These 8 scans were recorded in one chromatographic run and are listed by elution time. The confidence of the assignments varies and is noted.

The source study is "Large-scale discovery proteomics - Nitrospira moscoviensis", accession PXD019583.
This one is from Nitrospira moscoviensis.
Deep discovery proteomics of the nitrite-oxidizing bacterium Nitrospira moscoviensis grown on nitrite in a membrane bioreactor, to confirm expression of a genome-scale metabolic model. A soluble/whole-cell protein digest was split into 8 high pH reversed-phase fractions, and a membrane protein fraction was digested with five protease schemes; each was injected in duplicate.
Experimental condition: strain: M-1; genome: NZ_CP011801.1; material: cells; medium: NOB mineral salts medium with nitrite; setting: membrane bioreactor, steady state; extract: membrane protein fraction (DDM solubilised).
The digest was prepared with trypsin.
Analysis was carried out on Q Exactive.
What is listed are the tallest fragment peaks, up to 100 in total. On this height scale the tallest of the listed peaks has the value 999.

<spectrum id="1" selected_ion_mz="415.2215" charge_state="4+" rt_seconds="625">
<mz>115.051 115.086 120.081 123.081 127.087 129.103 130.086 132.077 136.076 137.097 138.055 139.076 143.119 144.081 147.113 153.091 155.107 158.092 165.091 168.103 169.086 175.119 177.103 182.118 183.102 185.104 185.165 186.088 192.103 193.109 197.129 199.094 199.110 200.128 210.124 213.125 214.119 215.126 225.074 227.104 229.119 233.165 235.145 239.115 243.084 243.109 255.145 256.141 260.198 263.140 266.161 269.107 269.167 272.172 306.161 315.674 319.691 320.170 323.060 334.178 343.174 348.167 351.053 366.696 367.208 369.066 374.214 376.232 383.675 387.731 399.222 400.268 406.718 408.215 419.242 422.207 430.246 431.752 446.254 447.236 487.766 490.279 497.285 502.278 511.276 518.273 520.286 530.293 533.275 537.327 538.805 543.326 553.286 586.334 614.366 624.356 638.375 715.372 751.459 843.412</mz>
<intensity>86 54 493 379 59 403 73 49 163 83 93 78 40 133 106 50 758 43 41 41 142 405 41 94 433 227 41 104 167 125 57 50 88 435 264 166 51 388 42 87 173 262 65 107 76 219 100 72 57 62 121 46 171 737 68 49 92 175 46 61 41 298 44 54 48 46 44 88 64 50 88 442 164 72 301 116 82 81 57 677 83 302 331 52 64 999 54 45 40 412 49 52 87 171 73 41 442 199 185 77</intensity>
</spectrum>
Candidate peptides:
1. [+27.9949]-RYVAM[+15.9949]GGQITHKPR: 85%
PTMs: formylation on the N-terminus and oxidation on M5
Protein match: Putative Nitrite oxidoreductase, cytochrome c containing membrane subunit (NITMOv2_3640, A0A0K2GHE3)
Residues: 333-346
Order not shown by the fragments: G6-Q8
Fragment assignments:
- b4+, 518.27
- y2+, 272.17
- b3+, 447.24
- y3+, 400.27
- y5+, 638.38
- y4+, 537.33
- y1+, 175.12
- y9++, 497.29
- a4+, 490.28
- a3+, 419.24
- b2+, 348.17
- b1+, 185.10
- internal GGQ, 243.11
- y6+, 751.46
- a2+, 320.17
- y4++, 269.17
- imm(Y), 136.08
- y2-NH3+, 255.15
- y5++, 319.69
- y6++, 376.23
- parent-CH4SO++++, 399.22
- y7-NH3++, 431.75
- b8-CH4SO+, 843.41
- internal YVA, 334.18
- internal THK, 367.21
- y1-NH3+, 158.09

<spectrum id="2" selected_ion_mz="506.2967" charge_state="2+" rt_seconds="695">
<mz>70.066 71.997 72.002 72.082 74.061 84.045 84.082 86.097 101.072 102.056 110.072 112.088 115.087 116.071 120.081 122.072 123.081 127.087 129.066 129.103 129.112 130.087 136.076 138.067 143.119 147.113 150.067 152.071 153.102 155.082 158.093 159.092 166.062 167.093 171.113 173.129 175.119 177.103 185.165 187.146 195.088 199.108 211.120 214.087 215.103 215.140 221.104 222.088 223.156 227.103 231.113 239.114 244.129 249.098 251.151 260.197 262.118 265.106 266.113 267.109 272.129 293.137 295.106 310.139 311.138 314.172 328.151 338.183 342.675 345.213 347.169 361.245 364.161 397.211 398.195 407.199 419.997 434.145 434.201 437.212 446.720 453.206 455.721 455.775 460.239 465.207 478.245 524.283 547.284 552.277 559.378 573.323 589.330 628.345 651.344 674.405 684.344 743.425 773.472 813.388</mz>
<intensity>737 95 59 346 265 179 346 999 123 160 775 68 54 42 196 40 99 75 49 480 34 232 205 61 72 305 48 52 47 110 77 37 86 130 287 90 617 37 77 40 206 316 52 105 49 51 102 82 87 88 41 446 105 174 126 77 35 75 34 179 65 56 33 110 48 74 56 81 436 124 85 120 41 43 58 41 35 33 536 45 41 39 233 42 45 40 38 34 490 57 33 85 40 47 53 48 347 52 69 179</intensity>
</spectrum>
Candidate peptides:
1. THVDVVTLK: 95%
PTMs: none
Protein match: DUF481 domain-containing protein (NITMOv2_0200, A0A0K2G6T4)
Residues: 25-33
Specificity: one end was not made by the enzyme
Order not shown by the fragments: none
Fragment assignments:
- imm(L/I), 86.10
- imm(H), 110.07
- y1-H2O+, 129.10
- b2+, 239.11
- imm(K-NH3), 84.08
- imm(V), 72.08
- y1+, 147.11
- a1+, 74.06
- y1-NH3+, 130.09
- y3+, 361.25
- b2-H2O+, 221.10
- b3+, 338.18
- y2+, 260.20
- internal VDV, 314.17
- y7+, 773.47
- b5+, 552.28
- b6+, 651.34
- a2+, 211.12
- y6+, 674.41
- y8++, 455.78
- b4+, 453.21
- a5+, 524.28
- y5+, 559.38

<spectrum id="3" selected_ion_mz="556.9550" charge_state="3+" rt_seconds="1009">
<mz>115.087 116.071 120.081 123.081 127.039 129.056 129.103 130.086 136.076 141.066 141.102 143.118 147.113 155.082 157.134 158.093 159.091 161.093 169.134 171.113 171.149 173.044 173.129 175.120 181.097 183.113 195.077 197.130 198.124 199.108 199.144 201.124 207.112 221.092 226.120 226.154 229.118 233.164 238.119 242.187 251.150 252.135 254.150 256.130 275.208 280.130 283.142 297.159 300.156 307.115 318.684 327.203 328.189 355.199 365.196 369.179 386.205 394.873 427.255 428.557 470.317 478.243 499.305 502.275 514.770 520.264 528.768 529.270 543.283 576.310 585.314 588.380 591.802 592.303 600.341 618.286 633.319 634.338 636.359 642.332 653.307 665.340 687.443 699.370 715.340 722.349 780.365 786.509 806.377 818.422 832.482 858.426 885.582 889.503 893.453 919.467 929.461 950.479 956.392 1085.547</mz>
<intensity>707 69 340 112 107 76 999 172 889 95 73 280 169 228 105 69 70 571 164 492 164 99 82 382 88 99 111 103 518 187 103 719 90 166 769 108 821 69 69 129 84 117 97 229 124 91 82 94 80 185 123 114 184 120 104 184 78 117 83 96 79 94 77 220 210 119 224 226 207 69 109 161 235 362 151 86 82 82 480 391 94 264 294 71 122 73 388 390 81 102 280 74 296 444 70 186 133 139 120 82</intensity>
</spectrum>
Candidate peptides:
1. TPGVGEHQLHINPQAA: 99%
PTMs: none
Specificity: one end was not made by the enzyme
Order not shown by the fragments: T1-P2, G5-Q8, P13-Q14
Fragment assignments:
- y2+, 161.09
- a2+, 171.11
- b12++, 642.33
- b3+, 256.13
- b10++ iso1, 529.27
- b10++, 528.77
- b2+, 199.11
- b9+, 919.47
- y4-NH3+, 369.18
- b4+, 355.20
- a4+, 327.20
- b11++, 585.31
- b2-H2O+, 181.10
- b8+, 806.38
- y4+, 386.21
- b11-H2O++, 576.31
- b3-H2O+, 238.12

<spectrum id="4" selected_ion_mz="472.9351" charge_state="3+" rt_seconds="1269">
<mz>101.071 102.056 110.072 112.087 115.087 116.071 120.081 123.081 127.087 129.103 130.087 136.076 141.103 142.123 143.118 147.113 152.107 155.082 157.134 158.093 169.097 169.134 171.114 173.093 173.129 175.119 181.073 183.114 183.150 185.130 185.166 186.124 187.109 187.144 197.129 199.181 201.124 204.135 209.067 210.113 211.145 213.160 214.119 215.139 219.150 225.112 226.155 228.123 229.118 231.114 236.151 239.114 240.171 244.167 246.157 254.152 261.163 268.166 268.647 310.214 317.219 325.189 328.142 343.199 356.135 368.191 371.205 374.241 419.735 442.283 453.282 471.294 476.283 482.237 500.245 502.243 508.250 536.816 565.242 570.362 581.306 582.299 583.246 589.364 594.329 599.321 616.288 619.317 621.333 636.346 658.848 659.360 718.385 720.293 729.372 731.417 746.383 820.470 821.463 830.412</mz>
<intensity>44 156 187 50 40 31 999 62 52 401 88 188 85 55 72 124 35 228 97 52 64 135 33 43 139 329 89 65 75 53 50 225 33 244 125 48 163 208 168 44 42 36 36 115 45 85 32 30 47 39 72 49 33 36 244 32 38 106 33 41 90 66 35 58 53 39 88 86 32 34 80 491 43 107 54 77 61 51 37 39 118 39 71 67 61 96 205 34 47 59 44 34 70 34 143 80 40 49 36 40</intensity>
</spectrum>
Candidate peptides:
1. [+57.0215]-EAKNVFTVPGIGK: 55%
2. EAK[+57.0215]NVFTVPGIGK: 15%
Too few site-determining ions to place the modification firmly.
Fragment assignments for the leading candidate:
- imm(F), 120.08
- y5+, 471.29
- y1-H2O+, 129.10
- y2-H2O+, 186.12
- y2+, 204.14
- imm(E), 102.06
- y1+, 147.11
- b5-H2O+, 581.31
- b4-H2O+, 482.24
- internal PGI, 268.17
- b5+, 599.32
- y3+, 317.22
- y1-NH3+, 130.09
- y4+, 374.24
- y5++, 236.15
- a6+, 718.39
- internal PGIG, 325.19
- b4+, 500.25
- b7-NH3+, 830.41
- b6+, 746.38
- b3-H2O+, 368.19
- y6+, 570.36
- y2-NH3+, 187.11
- internal VPG, 254.15

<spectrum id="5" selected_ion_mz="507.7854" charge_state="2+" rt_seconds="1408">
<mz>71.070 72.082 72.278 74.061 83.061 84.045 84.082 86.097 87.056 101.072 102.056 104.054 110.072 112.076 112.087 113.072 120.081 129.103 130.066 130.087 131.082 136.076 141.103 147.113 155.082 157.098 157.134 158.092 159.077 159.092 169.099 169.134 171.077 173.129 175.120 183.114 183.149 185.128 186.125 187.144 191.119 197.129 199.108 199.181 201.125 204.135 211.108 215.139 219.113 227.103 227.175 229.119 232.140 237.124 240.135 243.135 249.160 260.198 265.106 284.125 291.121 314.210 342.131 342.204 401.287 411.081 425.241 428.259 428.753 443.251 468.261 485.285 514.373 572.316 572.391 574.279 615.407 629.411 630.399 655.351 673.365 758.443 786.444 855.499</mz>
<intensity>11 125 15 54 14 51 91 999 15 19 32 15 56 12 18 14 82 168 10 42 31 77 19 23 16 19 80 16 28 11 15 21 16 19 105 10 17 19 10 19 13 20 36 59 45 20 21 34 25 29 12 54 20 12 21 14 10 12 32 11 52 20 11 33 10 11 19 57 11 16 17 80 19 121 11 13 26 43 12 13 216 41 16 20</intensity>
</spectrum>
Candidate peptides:
1. [+27.9949]-SLITSGPVGR: 85%
PTMs: formylation on the N-terminus
Protein match: Putative Vitamin B12 transporter BtuB (NITMOv2_1830, A0A0K2GBC1)
Residues: 310-319
Order not shown by the fragments: S1-L2, P7-V8
Fragment assignments:
- imm(L/I), 86.10
- y7+, 673.37
- internal VG-CO, 129.10
- imm(V), 72.08
- y6+, 572.32
- y1+, 175.12
- y5+, 485.29
- internal LI-CO, 199.18
- y4+, 428.26
- imm(T), 74.06
- b2+, 229.12
- a2+, 201.13
- internal IT, 215.14
- b3+, 342.20
- b2-H2O+, 211.11
- internal PV-CO, 169.13
- a3+, 314.21
- internal PV, 197.13
- y2+, 232.14
- internal VG, 157.10
- b4-H2O+, 425.24
- internal IT-CO, 187.14
- imm(R-NH3), 112.09
- y5-NH3+, 468.26
- b4+, 443.25
- internal GP, 155.08
- y8+, 786.44
- y1-NH3+, 158.09
- y7-H2O+, 655.35
- internal LI, 227.18

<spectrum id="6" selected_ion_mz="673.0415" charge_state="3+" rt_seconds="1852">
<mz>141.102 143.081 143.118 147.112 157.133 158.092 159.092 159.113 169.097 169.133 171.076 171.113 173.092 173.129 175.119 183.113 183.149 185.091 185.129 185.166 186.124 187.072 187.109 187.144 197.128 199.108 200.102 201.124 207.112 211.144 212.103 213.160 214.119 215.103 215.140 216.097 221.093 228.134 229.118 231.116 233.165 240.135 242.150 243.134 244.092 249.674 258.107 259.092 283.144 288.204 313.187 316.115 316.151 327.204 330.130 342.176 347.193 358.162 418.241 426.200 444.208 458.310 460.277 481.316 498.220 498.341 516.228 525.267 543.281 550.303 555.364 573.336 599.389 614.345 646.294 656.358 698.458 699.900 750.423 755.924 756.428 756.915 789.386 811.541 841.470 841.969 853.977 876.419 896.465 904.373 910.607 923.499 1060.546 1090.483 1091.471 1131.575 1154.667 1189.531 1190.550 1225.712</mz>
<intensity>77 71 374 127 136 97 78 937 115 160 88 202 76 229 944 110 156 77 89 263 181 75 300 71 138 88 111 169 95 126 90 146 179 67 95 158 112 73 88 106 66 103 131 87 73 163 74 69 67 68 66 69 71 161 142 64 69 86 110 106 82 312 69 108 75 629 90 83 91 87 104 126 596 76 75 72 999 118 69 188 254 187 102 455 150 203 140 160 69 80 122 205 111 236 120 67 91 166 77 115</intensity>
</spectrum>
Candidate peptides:
1. VAYGIN[+0.9840]GLVNGRLDDLAVR isolated at M+1: 65%
2. VAYGINGLVN[+0.9840]GRLDDLAVR isolated at M+1: 15%
3. VAYGINGLVNGRLDDLAVR isolated at M+2: 10%
The 1 Da shift has two readings: isotope or deamidation.
Protein match: Urease subunit beta (ureB, A0A0K2G9Q4)
Residues: 119-137
Fragment assignments for the leading candidate:
- y1+, 175.12
- a2+, 143.12
- y4+, 458.31
- y17++, 923.50
- y16++, 841.97
- b2+, 171.11
- y14++, 756.92
- y5+, 573.34
- y1-NH3+, 158.09
- y11++, 614.35
- b13-NH3++, 656.36

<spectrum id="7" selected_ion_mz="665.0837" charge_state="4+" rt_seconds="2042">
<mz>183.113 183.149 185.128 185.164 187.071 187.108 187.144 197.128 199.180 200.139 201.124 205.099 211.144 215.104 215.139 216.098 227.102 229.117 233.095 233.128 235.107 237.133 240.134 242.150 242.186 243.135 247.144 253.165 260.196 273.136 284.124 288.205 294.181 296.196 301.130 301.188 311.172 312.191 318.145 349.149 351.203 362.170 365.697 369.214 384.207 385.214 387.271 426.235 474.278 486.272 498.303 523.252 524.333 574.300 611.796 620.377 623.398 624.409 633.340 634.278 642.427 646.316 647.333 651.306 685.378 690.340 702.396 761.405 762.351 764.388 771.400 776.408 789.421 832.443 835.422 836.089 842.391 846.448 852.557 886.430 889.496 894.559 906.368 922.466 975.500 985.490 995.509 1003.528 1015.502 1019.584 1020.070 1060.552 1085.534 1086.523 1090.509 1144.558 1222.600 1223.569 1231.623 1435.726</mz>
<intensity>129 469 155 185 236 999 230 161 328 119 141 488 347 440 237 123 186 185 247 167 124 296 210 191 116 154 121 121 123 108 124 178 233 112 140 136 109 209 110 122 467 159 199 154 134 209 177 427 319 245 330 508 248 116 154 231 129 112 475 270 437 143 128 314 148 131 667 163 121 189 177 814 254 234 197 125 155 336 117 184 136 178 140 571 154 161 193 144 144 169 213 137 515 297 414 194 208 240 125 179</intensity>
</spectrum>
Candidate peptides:
1. GFIRLDSGEDVFVHYSALQGDGFK: 99%
PTMs: none
Protein match: DNA-binding transcriptional repressor (cspE, A0A0K2GBE9)
Residues: 17-40
Specificity: one end was not made by the enzyme
Order not shown by the fragments: G1-F2, I3-R4, L5-D6, V11-V13, G20-D21, F23-K24
Fragment assignments:
- b6+, 702.40
- y9+, 922.47
- y10+, 1085.53
- y5+, 523.25
- b2+, 205.10
- y3+, 351.20
- b10+, 1090.51
- b8+, 846.45
- internal IRLD, 498.30
- b4+, 474.28
- y6+, 651.31
- y6-NH3+, 634.28
- b7+, 789.42
- y2+, 294.18
- y11+, 1222.60
- y8+, 835.42
- y7+, 764.39
- b13+, 1435.73
- b7-H2O+, 771.40
- internal DVF, 362.17
- b9+, 975.50
- y11++, 611.80
- b6-NH3+, 685.38

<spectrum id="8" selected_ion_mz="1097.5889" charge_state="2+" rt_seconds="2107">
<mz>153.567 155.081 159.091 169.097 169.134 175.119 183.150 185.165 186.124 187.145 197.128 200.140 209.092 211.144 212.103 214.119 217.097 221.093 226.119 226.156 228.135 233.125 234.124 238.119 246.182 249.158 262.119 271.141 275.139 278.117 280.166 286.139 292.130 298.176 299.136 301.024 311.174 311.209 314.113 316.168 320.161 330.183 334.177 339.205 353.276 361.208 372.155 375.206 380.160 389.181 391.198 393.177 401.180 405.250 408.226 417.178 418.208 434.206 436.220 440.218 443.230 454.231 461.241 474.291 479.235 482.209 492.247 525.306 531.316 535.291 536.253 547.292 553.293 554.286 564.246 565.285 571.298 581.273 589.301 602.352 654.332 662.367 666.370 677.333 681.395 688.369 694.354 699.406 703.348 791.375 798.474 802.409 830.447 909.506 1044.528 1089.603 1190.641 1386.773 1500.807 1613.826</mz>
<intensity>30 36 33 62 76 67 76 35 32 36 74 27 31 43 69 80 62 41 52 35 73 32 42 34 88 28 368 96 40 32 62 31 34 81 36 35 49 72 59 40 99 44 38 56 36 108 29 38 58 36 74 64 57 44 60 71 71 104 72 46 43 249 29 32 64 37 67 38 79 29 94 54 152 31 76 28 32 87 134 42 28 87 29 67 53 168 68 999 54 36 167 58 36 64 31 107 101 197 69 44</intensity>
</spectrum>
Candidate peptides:
1. FNVGYINPVTYQVPAGIDVK: 99%
PTMs: none
Protein match: Large ribosomal subunit protein uL6 (rplF, A0A0K2G9V7)
Residues: 105-124
Specificity: one end was not made by the enzyme
Order not shown by the fragments: F1-N2, V3-G4, P8-V9, Y11-Q12, V19-K20
Fragment assignments:
- y7+, 699.41
- b2+, 262.12
- internal PAGID, 454.23
- y13+, 1386.77
- internal PVTYQV, 688.37
- y8+, 798.47
- internal PVTYQ, 589.30
- y3+, 361.21
- y10+, 1089.60
- internal NVGY, 434.21
- y11+, 1190.64
- internal VGY, 320.16
- internal NVG, 271.14
- y2+, 246.18
- b5+, 581.27
- internal PVT, 298.18
- internal NV, 214.12
- y5+, 531.32
- internal PV-CO, 169.13
- b5-NH3+, 564.25
- internal PV, 197.13
- internal YIN, 391.20
- internal IN, 228.14
- b4+, 418.21
- internal NP, 212.10
- y14+, 1500.81
- b6+, 694.35
- b6-NH3+, 677.33
- internal VTYQ, 492.25
- internal TYQ, 393.18
- y9-NH3+, 909.51
- internal PVT-H2O, 280.17
- internal PA, 169.10
- b4-NH3+, 401.18
- internal PAGI, 339.21
- y7-H2O+, 681.40
- internal PAG, 226.12
- internal NPV, 311.17
- a2+, 234.12
- y6+, 602.35
- internal GY, 221.09
- internal GYI, 334.18
- b7-NH3+, 791.38
- internal YQ, 292.13
- y4+, 474.29
- internal NV-CO, 186.12
- internal GID, 286.14
- internal PVTY, 461.24
- internal IN-CO, 200.14